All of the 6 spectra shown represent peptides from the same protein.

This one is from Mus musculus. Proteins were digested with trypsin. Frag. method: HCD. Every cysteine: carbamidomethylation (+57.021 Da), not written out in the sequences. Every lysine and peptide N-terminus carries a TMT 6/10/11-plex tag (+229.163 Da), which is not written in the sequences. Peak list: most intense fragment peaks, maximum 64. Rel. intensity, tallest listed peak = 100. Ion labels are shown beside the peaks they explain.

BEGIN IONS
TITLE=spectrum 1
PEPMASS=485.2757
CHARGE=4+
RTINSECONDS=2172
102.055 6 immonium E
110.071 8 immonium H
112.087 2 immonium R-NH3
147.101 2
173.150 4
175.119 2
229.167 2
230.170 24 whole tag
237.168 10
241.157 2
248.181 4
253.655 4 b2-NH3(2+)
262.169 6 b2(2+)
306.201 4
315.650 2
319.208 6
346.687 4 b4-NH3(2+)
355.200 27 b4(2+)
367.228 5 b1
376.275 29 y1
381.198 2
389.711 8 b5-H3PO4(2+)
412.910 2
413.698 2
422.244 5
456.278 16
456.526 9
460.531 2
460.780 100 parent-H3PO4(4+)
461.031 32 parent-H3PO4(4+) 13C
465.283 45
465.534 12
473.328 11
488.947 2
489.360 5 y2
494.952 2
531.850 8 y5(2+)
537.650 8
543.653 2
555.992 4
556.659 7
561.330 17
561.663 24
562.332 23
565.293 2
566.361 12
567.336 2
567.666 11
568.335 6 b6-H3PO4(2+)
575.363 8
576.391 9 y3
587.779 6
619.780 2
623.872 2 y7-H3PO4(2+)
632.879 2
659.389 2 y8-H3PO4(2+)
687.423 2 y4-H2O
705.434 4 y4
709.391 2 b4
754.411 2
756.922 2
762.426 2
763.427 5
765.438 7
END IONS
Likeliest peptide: HRADS(+79.97)KESLK [firm, 99%]

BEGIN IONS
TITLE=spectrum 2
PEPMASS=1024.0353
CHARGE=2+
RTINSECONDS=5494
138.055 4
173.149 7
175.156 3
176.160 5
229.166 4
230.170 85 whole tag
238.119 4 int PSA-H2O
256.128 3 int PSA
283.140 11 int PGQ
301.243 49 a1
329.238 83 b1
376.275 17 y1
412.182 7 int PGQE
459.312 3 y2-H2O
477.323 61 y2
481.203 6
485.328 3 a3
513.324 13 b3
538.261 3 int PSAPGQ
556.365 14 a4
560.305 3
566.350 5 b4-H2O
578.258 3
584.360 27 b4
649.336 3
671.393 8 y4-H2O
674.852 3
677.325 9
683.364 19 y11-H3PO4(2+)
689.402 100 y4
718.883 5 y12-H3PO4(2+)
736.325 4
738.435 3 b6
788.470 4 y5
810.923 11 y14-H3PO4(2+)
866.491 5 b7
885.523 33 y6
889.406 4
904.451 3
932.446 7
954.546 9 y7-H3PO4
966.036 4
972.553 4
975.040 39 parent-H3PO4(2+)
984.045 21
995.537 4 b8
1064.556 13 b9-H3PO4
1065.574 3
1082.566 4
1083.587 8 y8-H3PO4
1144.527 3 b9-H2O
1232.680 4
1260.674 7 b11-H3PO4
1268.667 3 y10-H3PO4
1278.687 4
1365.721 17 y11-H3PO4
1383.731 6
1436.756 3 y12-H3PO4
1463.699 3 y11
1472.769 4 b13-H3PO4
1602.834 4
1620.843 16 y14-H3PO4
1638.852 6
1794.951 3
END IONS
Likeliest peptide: VPSAPGQES(+79.97)PVPDTK [firm, 99%]

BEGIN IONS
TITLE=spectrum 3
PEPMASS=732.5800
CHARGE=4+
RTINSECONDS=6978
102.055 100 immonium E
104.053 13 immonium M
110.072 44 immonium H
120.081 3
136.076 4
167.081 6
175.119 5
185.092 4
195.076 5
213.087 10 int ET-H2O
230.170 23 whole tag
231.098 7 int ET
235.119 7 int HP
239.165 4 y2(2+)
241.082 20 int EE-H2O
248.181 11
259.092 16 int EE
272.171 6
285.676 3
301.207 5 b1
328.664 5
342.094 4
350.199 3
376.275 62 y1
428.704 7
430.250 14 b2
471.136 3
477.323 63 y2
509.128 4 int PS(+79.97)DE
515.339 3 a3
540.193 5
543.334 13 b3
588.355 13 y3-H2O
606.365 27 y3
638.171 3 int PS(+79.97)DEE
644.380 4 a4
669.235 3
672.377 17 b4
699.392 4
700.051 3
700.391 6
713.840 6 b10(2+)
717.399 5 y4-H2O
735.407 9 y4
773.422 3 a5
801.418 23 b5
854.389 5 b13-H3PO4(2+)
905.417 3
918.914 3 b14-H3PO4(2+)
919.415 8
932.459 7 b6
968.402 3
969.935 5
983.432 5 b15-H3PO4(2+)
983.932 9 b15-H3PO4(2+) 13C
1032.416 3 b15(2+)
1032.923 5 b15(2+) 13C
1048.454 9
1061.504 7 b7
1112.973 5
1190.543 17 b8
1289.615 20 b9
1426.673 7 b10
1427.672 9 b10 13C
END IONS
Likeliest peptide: AELEEMEEVHPS(+79.97)DEEEEETK [firm, 99%]

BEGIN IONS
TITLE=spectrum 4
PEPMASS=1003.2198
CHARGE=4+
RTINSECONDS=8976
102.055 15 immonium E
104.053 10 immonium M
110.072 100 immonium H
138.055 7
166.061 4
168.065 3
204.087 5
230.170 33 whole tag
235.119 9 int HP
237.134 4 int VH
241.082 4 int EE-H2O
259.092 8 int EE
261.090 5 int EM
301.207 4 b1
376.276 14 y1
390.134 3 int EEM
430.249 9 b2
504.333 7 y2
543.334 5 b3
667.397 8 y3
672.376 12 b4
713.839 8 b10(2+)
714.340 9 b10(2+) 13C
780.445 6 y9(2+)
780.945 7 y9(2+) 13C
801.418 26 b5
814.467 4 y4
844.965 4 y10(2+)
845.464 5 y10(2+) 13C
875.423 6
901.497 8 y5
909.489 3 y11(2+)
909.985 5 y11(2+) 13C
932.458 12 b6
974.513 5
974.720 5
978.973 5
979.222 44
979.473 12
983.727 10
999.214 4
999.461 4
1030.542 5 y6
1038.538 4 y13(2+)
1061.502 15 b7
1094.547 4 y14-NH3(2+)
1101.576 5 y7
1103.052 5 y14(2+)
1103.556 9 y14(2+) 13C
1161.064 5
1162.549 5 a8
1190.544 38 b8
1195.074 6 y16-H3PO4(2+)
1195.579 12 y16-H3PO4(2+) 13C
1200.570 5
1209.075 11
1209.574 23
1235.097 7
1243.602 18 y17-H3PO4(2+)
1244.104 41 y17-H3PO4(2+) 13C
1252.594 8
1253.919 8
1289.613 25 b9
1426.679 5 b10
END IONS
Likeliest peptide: AELEEMEEVHPS(+79.97)DEEEEETKAESFYQK [firm, 99%]

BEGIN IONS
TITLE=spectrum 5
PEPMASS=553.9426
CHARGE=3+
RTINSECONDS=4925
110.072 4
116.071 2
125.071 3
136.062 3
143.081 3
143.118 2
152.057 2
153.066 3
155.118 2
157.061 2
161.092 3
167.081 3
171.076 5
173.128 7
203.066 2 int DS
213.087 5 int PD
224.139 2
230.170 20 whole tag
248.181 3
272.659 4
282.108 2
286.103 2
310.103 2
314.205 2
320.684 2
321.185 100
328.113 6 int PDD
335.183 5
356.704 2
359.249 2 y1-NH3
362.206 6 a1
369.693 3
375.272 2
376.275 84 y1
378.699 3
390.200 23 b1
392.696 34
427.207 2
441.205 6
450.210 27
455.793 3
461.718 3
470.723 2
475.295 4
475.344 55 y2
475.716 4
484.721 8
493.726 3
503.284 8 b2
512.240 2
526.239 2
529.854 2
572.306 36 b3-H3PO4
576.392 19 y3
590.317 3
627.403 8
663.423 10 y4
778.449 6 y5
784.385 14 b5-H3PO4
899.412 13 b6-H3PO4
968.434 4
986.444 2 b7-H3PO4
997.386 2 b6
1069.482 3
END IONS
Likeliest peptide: CLS(+79.97)PDDSTVK [firm, 99%]

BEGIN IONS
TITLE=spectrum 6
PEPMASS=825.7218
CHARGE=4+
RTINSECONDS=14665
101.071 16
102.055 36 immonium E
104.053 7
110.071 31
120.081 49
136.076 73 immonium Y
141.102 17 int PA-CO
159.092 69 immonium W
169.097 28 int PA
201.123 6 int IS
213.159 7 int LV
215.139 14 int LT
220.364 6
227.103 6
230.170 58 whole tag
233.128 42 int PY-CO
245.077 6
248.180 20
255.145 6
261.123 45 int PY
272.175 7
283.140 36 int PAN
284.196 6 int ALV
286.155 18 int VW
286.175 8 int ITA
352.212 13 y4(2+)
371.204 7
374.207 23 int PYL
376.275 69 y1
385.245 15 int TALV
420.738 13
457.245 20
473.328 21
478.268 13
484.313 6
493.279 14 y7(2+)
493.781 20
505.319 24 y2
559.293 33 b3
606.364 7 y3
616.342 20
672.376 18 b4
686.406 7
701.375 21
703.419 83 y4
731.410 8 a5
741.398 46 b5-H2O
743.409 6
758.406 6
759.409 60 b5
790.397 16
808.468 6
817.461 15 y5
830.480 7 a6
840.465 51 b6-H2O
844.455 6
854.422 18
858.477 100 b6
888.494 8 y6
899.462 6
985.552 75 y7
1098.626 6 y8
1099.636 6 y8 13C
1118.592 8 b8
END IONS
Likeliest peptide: EAEISVPYLTSITALVVWLPANPTEK [firm, 99%]

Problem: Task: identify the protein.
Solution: Microtubule-associated protein 1A (Map1a, Q9QYR6).